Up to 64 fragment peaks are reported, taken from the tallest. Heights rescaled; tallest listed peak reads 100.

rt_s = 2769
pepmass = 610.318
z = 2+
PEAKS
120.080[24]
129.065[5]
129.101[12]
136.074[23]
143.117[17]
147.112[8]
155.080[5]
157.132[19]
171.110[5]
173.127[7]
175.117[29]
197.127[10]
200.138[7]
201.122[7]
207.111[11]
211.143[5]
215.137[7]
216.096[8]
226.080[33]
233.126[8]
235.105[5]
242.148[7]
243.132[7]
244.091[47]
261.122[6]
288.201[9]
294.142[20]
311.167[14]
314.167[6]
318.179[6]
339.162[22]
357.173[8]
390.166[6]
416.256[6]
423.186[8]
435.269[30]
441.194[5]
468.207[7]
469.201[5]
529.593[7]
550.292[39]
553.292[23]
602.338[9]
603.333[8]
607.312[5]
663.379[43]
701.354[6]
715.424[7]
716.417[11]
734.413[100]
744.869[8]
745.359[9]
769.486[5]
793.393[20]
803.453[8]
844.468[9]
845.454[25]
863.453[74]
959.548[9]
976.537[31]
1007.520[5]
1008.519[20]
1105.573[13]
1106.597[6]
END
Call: ENLEAIDFLR, confident, 99%
Molecular formula: C54H86N14O18 | Matched intensity: 56% | Cleavages seen: 8 of 9 | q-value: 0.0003 | Residues whose order the peaks leave open: E1-N2
Fragment assignments: 175.117: y1 +R, 288.201: y2 +L, 435.269: y3 +F, 550.292: y4 +D, 663.379: y5 +I, 734.413: y6 +A, 863.453: y7 +E, 976.537: y8 +L, 244.091: b2 +EN, 357.173: b3 +L, 845.454: y7-H2O, 226.080: b2-H2O, 339.162: b3-H2O, 468.207: b4-H2O, 216.096: a2, 215.137: int LE-CO, 243.132: int LE, 314.167: int LEA, 120.080: imm(F)

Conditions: The peptides result from digestion with trypsin. MS instrument: Orbitrap Exploris 480 | fragmentation: HCD.